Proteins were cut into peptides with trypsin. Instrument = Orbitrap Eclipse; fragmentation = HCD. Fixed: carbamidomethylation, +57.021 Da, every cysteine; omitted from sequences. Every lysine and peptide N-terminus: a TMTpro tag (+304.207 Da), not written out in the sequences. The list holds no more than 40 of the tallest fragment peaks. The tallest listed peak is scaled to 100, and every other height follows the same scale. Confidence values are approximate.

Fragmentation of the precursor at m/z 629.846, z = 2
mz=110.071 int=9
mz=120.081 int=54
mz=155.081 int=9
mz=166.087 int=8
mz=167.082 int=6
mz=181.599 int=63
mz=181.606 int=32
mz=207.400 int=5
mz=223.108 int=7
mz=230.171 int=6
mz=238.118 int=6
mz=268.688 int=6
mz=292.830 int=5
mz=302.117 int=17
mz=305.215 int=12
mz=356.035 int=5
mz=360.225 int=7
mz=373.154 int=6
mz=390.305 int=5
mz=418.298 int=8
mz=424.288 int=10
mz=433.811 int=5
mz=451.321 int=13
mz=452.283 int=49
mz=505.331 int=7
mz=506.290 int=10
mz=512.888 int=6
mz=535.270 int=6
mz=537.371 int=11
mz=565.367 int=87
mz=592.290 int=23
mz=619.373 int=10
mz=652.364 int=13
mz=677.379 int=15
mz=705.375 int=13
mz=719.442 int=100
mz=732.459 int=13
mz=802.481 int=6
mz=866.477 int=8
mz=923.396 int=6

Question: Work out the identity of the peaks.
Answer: y1 +F = 166.087 | y2 +G = 223.108 | b1 +F = 452.283 | b2 +L = 565.367 | b4 +PG = 719.442 | b5 +M(ox) = 866.477 | b5-CH4SO = 802.481 | a1 = 424.288 | a2 = 537.371 | internal-PG = 155.081 | internal-PGM(ox) = 302.117 | internal-PGM(ox)A = 373.154 | Imm-F = 120.081 | whole tag = 305.215

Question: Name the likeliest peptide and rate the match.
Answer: FLPGM(ox)AVGF (confidence 99%)

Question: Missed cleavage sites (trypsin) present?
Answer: Zero missed sites.

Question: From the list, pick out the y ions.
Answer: y1 and y2.

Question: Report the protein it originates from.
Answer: Spermidine synthase (Srm, Q64674), residues 136 to 144.

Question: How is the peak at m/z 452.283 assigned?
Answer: The peak at m/z 452.283 is the ion b1, which here means the first residue (F), charge 1+.